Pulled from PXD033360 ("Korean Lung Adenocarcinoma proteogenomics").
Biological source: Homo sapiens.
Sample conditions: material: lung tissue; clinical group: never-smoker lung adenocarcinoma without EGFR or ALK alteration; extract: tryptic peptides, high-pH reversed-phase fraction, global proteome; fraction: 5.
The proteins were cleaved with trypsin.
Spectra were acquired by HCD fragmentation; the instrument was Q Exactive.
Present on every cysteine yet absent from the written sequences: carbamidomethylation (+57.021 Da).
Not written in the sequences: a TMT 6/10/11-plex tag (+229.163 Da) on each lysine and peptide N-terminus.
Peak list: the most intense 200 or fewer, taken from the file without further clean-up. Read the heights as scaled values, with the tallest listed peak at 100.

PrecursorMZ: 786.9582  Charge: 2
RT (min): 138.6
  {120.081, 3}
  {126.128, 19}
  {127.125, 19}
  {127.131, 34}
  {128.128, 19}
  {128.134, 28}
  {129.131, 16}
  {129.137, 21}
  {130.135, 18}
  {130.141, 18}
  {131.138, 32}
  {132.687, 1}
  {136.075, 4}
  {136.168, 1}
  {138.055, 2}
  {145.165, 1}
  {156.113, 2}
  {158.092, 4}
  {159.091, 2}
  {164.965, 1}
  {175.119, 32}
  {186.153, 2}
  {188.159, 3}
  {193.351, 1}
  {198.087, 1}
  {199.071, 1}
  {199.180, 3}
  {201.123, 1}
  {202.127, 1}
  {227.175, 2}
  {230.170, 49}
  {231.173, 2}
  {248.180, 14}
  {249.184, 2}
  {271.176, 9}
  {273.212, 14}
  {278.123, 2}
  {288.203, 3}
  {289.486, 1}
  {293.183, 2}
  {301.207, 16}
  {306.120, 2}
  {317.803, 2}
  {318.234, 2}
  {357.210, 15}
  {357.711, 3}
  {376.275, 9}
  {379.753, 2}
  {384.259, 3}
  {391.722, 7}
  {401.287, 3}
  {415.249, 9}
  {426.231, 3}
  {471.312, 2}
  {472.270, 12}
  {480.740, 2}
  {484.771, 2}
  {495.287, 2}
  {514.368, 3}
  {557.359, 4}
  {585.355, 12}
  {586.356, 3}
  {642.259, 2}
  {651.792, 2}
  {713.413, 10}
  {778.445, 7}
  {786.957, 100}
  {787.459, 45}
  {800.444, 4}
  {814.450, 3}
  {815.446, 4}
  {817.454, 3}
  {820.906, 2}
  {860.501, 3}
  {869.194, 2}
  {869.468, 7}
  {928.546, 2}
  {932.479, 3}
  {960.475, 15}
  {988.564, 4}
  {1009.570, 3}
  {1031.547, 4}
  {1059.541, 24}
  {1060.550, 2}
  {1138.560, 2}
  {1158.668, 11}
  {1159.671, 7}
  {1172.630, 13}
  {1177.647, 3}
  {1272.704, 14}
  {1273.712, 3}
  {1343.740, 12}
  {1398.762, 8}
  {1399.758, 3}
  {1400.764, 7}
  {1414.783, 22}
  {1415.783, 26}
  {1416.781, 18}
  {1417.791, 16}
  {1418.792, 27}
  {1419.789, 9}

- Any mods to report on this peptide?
  No, none to report.

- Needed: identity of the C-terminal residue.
  Arginine [R].

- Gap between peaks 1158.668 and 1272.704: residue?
  Between the peaks lies a gap of 114.036, matching asparagine (N), for which the residue mass is 114.043.

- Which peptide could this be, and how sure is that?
  ANGLQSCVIIIR - 0.99

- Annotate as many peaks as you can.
  y1 at 175.119; y2 at 288.203; y3 at 401.287; y4 at 514.368; y7 at 860.501; y8 at 988.564; y10 at 1158.668; y11 at 1272.704; b1 at 301.207; b2 at 415.249; b3 at 472.270; b4 at 585.355; b5 at 713.413; b6 at 800.444; b7 at 960.475; b8 at 1059.541; b9 at 1172.630; y1-NH3 at 158.092; y2-NH3 at 271.176; y3-NH3 at 384.259; a1 at 273.212; a4 at 557.359; a7 at 932.479; a8 at 1031.547; parent-NH3^2 at 778.445; parent^2 at 786.957; internal II-CO at 199.180; internal II at 227.175; whole tag at 230.170; reporter at 126.128; reporter at 127.125; reporter at 127.131; reporter at 128.128; reporter at 128.134; reporter at 129.131; reporter at 129.137; reporter at 130.135; reporter at 130.141; reporter at 131.138; whole tag 13C at 231.173; b4 13C at 586.356; parent^2 13C at 787.459; b8 13C at 1060.550; y10 13C at 1159.671; y11 13C at 1273.712